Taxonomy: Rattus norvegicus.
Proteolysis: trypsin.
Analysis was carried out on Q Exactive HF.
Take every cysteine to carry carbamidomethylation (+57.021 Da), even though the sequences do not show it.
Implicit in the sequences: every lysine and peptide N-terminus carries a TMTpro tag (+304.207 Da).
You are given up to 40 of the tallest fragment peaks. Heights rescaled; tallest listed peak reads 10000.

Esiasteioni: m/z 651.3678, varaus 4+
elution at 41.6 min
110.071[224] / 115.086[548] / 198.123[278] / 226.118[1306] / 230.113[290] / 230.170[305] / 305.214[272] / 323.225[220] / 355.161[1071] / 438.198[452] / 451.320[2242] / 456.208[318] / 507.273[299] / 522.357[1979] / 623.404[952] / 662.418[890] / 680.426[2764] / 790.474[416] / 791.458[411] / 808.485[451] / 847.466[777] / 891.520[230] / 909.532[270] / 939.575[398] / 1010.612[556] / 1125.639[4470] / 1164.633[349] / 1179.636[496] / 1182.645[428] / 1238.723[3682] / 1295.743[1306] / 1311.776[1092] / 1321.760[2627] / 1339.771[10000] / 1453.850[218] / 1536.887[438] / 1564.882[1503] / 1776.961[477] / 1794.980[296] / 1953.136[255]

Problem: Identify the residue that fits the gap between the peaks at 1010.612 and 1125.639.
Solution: The peaks are 115.027 apart, matching aspartate (D) with residue mass 115.027.

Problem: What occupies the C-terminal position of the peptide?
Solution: K (lysine).

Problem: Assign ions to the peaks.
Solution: 451.32 y1 +K | 522.36 y2 +A | 623.40 y3 +T | 680.43 y4 +G | 808.49 y5 +Q | 909.53 y6 +T | 507.27 b2 +SD | 939.58 b3 +K | 1010.61 b4 +A | 1125.64 b5 +D | 1238.72 b6 +L | 1339.77 b7 +T | 1564.88 b9 +PQ | 847.47 b10^2 +E | 1794.98 b11 +T | 662.42 y4-H2O | 790.47 y5-H2O | 791.46 y5-NH3 | 891.52 y6-H2O | 1321.76 b7-H2O | 1776.96 b11-H2O | 1311.78 a7 | 1536.89 a9 | 198.12 int PQ-CO | 226.12 int PQ | 230.11 int TQ | 355.16 int PQE | 456.21 int TPQE | 305.21 intact tag

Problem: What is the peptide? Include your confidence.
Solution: SDKADLTPQETQGTAK (prob. 99%)